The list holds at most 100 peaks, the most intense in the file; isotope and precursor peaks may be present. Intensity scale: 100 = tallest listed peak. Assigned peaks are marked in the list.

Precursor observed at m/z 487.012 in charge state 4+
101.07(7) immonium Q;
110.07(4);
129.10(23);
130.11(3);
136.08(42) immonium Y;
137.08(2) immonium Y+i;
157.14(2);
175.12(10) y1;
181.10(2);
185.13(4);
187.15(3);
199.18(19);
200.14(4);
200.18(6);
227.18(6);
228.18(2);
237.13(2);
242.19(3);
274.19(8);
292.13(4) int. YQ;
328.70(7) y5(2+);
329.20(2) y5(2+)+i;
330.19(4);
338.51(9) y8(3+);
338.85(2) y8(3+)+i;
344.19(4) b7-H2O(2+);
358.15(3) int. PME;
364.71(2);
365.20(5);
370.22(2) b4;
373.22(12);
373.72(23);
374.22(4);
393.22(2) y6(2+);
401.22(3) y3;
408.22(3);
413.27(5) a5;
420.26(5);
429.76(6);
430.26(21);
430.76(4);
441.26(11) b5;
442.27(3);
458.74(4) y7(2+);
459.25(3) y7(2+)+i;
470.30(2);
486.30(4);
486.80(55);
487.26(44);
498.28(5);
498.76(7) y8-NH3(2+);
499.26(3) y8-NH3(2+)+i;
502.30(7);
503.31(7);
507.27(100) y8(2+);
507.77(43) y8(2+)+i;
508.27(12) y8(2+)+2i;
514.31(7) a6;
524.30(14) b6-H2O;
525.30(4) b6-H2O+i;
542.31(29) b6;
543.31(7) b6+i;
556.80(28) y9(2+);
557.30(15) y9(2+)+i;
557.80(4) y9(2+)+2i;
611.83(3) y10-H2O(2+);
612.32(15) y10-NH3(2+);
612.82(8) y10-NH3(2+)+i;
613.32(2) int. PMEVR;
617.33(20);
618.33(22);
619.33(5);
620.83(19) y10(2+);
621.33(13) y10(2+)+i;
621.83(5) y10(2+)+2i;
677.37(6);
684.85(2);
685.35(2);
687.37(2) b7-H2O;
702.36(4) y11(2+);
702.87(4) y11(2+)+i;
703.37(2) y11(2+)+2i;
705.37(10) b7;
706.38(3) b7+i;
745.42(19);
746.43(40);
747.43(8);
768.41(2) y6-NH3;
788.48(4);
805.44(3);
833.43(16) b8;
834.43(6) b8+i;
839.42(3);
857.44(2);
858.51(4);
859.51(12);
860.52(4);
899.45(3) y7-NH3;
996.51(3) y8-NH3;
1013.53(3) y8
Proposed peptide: RVGGATYQVPMEVRPER
Probability correct: 99%
PTMs: none; Formula: C83H137N27O25S; Share of listed intensity explained: 53%; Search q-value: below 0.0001; Source protein: Small ribosomal subunit protein uS7 (rpsG, A0A4P6HMJ3); Protein positions: 79-95; Order not shown by the fragments: R1-G4, V13-R14, P15-E16

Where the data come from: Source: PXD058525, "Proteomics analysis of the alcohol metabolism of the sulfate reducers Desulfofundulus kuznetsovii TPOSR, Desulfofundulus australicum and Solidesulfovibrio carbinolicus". Sample conditions: material: cells; genotype: wild type; treatment: electron donor: methanol; dose: 20 mM; medium: sulfate basal medium with cobalt and vitamin B12; time: mid-exponential phase. The peptides result from digestion with trypsin. Instrument = Orbitrap Exploris 480; fragmentation = HCD.